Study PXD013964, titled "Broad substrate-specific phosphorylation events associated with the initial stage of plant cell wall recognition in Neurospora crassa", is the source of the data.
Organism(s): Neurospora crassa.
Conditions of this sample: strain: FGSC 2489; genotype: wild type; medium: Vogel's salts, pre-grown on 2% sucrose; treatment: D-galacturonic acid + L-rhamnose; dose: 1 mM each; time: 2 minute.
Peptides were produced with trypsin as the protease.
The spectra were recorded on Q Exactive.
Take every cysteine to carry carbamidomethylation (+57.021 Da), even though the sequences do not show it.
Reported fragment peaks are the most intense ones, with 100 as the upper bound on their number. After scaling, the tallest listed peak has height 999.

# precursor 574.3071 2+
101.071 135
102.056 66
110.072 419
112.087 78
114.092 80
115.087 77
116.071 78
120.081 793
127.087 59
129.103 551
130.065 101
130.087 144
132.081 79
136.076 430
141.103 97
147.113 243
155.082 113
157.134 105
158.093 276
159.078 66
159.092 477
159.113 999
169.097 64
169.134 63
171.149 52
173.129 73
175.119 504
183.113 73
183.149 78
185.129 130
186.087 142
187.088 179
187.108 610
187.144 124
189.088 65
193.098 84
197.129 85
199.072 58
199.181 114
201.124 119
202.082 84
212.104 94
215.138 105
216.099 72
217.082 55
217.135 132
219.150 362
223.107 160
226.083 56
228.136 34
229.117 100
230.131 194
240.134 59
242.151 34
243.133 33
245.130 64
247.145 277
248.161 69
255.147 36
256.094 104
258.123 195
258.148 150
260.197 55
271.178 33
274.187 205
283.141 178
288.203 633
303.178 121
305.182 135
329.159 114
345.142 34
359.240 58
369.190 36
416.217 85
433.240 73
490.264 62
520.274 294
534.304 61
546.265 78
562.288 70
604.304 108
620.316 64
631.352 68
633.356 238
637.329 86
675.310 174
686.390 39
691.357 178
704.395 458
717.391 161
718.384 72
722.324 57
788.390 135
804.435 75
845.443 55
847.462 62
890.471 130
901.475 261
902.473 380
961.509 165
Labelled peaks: 101.07 immonium Q; 129.10 y1-H2O; 130.09 y1-NH3; 147.11 y1; 159.09 immonium W; 159.11 a2; 169.10 b2-H2O; 187.11 b2; 240.13 b3-H2O; 248.16 y2; 258.15 b3; 305.18 y3; 329.16 internal AWA; 416.22 y4-NH3; 433.24 y4; 520.27 y5; 633.36 y6; 686.39 y7-H2O; 704.40 y7; 890.47 y8; 961.51 y9
Best match: SVAWALSQGTK (prob. 0.99)
Chemical formula: C51H82N14O16
Calculated mass: 1146.6033 Da
Error: -3.2 ppm
Intensity explained: 33%
Cleavages seen: 9 of 10
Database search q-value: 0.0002
Source protein: WD domain-containing protein (NCU03051, Q7SCL0)
Protein positions: 372-382
Precursor neutral mass: 1146.600 Da
Order not shown by the fragments: S1-V2